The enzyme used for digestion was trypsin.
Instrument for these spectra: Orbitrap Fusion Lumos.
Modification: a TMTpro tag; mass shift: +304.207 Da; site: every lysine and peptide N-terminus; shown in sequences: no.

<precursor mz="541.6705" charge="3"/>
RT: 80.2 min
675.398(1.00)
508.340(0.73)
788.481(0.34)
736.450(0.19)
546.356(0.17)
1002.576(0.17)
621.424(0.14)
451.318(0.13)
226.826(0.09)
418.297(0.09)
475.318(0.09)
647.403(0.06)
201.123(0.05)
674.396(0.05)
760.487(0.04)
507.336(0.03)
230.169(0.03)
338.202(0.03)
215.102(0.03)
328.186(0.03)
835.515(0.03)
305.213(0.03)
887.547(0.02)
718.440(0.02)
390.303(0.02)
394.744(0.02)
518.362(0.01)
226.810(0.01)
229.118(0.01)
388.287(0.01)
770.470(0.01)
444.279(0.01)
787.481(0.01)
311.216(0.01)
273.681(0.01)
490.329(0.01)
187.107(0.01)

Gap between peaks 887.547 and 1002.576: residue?
Taking the difference yields 115.029, in agreement with aspartate (D), residue mass 115.027.

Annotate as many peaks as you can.
- 187.11: VD-CO internal
- 201.12: DL-CO internal
- 215.10: VD internal
- 229.12: DL internal
- 305.21: cleaved tag
- 311.22: y3++
- 328.19: IVD internal
- 390.30: a1
- 418.30: b1
- 451.32: y1
- 475.32: b2
- 490.33: y2-H2O
- 508.34: y2
- 518.36: a3
- 546.36: b3
- 621.42: y3
- 647.40: a4
- 675.40: b4
- 718.44: y4-H2O
- 736.45: y4
- 760.49: a5
- 770.47: b5-H2O
- 788.48: b5
- 835.52: y5
- 887.55: b6
- 1002.58: b7

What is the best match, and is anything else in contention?
LGAEIVDLGK
Assignment confidence: 99%

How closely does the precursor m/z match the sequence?
Against the calculated m/z of 541.6706, the error is -0.2 ppm.

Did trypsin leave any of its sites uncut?
None present.

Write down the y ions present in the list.
y1, y2, y3, y4 and y5.